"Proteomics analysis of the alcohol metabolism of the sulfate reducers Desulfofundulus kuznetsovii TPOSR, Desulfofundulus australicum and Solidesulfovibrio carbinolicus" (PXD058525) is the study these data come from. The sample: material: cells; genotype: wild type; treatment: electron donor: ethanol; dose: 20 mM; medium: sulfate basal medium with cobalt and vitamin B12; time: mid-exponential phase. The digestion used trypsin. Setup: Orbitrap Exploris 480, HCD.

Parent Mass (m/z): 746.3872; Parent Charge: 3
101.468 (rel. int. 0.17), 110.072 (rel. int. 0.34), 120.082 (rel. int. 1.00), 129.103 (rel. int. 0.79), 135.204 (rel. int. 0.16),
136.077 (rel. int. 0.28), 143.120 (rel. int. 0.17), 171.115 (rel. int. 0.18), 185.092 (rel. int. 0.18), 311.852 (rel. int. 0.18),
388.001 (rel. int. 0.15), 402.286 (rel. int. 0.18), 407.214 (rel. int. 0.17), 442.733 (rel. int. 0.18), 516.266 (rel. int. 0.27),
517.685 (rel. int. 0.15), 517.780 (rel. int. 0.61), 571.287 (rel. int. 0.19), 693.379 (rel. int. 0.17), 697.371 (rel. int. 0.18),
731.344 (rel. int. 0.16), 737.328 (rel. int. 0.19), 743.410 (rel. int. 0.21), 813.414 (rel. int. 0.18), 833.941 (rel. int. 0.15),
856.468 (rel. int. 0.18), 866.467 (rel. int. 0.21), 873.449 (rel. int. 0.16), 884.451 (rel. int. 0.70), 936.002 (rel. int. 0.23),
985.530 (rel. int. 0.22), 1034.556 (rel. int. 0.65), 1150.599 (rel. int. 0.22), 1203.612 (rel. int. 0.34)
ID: RDLADIEAFATPAFMADVRK (confidence 90%)
Mods: none; Chemical formula: C99H157N27O30S; Theoretical neutral mass: 2236.1310 Da; Bonds covered: 7 of 19; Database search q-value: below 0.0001; Observed mass: 2236.140 Da; Residues the ladder does not order: R1-D5, I6-E7, A10-T11, P12-A13, F14-D17, V18-K20
Matched peaks:
immonium F 120.082
y1-18 129.103
y3 402.286
b7^2+ 407.214
b8^2+ 442.733
b9^2+ 516.266
y9^2+ 517.780
b5 571.287
b7 813.414
y15^2+ 833.941
y7 866.467
b8 884.451
y9 1034.556
b11 1203.612